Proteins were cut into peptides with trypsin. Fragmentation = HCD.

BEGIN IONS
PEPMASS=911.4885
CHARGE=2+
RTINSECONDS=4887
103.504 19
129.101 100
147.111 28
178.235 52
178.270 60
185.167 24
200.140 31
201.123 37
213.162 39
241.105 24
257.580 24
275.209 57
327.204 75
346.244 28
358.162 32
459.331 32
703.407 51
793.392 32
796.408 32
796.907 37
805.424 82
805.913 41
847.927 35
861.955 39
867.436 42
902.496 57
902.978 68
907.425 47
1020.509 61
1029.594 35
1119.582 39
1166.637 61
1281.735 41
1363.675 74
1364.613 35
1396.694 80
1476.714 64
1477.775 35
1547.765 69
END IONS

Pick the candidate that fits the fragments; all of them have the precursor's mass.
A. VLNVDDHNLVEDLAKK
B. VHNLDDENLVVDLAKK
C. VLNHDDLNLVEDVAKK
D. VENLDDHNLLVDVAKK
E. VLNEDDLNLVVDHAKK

Selected: A, VLNVDDHNLVEDLAKK. Matched b and y fragment ions: 19 for A, 8 for B, 9 for C, 6 for D and 9 for E.

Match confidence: near certain, 99%
Explained peaks:
147.111	y_1
275.209	y_2
346.244	y_3
459.331	y_4
703.407	y_6
1029.594	y_9
1166.637	y_10
1396.694	y_12
805.424	y_14 2+
861.955	y_15 2+
213.162	b_2
327.204	b_3
793.392	b_7
907.425	b_8
1020.509	b_9
1119.582	b_10
1363.675	b_12
1476.714	b_13
1547.765	b_14
129.101	y_1-H2O
1477.775	y_13-H2O
796.408	y_14-H2O 2+
796.907	y_14-NH3 2+
185.167	a_2
902.496	precursor-H2O 2+
902.978	precursor-NH3 2+
200.140	internal AK
358.162	internal EDL